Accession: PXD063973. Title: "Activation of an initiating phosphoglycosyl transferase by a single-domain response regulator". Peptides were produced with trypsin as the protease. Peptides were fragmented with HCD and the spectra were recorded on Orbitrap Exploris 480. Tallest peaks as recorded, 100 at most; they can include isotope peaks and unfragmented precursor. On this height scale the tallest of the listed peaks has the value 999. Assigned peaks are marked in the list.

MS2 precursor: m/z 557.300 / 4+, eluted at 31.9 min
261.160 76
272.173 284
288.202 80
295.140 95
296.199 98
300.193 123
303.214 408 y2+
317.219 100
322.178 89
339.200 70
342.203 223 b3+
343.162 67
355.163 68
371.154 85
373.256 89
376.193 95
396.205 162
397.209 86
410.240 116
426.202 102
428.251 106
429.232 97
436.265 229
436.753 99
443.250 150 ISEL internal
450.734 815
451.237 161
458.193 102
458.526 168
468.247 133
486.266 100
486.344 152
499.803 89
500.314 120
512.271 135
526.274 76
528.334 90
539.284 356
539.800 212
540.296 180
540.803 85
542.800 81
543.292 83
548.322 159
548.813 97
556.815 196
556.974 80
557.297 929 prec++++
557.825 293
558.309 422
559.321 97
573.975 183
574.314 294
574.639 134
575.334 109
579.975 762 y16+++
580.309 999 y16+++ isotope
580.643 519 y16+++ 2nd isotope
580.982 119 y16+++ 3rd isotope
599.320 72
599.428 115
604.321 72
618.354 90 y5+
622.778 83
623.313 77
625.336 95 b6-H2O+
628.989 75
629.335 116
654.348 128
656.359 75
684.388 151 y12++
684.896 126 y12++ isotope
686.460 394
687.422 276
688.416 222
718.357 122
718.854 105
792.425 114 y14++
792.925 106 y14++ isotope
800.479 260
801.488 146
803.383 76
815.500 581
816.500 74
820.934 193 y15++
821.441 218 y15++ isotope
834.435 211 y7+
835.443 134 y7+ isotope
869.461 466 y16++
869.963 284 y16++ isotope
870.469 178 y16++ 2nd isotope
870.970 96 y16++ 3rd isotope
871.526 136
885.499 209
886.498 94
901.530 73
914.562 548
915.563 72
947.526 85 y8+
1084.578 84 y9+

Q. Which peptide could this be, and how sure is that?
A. VELFPGTDGLIHISELSDKR 99%

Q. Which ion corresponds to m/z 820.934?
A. That peak, m/z 820.934, is y15++: the last 15 residues (GTDGLIHISELSDKR), charge 2+.